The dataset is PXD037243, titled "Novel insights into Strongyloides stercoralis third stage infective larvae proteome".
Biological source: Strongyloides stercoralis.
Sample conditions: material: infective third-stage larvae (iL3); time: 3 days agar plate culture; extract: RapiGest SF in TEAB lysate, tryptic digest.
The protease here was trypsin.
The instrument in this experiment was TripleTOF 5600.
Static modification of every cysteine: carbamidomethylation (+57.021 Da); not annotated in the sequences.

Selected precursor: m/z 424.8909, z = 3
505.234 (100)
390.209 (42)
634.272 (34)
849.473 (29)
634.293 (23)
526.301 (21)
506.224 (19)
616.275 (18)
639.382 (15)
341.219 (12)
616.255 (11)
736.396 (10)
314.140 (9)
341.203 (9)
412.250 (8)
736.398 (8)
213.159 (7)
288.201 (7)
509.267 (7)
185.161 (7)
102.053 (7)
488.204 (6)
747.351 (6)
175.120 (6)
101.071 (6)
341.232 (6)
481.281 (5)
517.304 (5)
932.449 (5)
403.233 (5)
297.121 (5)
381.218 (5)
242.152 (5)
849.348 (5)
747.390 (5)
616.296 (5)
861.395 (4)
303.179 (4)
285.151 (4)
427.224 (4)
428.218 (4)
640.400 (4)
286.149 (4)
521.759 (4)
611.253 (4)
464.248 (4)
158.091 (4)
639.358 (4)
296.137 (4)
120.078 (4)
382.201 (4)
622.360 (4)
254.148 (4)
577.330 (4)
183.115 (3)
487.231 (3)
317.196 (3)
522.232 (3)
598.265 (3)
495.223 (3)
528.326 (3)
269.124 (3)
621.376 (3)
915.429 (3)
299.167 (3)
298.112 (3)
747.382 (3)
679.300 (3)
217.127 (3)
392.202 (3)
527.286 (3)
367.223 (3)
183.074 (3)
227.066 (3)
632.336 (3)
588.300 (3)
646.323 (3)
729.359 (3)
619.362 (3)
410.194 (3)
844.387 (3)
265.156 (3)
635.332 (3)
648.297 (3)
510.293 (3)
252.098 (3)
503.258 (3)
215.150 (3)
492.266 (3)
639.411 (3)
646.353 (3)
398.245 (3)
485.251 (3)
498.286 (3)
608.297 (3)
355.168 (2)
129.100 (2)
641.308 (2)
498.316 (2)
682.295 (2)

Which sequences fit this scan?
VLQANLEDSQR
Probability correct: 0.99

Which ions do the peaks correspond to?
mz,ion
505.234,y4
390.209,y3
634.272,y5
526.301,b5
616.275,y5-H2O
639.382,b6
341.219,b3
412.250,b4
213.159,b2
509.267,b5-NH3
185.161,a2
488.204,y4-NH3
747.351,y6
175.120,y1
101.071,Q immonium
932.449,y8
242.152,internal-LQ
861.395,y7
303.179,y2
286.149,y2-NH3
521.759,y9-H2O++
158.091,y1-NH3
622.360,b6-NH3
487.231,y4-H2O
522.232,y9-NH3++
621.376,b6-H2O
915.429,y8-NH3
729.359,y6-H2O
844.387,y7-NH3

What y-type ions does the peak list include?
y1, y2, y3, y4, y5, y6, y7 and y8.

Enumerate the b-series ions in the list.
b2, b3, b4, b5 and b6.